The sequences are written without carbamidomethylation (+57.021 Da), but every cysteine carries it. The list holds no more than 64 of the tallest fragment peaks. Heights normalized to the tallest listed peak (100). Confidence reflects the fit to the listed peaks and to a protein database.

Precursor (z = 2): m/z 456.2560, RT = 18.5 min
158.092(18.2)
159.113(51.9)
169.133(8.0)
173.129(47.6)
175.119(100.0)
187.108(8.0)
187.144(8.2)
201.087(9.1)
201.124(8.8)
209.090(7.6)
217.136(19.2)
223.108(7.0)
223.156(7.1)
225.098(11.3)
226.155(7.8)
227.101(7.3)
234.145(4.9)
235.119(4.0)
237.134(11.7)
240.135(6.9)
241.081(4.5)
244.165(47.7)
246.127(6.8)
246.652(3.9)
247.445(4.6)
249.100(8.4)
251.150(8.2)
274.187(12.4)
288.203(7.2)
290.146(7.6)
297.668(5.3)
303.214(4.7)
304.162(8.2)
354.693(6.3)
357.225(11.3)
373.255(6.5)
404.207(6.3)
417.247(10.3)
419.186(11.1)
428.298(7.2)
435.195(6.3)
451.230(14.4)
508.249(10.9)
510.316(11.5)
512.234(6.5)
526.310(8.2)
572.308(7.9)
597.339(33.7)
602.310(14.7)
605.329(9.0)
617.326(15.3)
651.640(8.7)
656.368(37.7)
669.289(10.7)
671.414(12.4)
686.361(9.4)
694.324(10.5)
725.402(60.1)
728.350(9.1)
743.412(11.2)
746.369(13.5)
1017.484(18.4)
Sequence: SVQSHVVR
P(correct): 0.99
Modifications: none | Chemical formula: C38H66N14O12 | Precursor mass error: -1.1 ppm | Explained intensity: 35% | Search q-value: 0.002 | Specificity: one end was not made by the enzyme
Peak annotations:
158.092 y1-NH3
159.113 a2
175.119 y1
187.108 b2
274.187 y2
354.693 y6-NH3^2+
373.255 y3
510.316 y4
597.339 y5
725.402 y6

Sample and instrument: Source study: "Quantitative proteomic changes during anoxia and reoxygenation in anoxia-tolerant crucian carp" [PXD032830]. Experimental condition: organism: Carassius carassius. Enzyme: trypsin. The mass spectrometer used for acquisition was Q Exactive.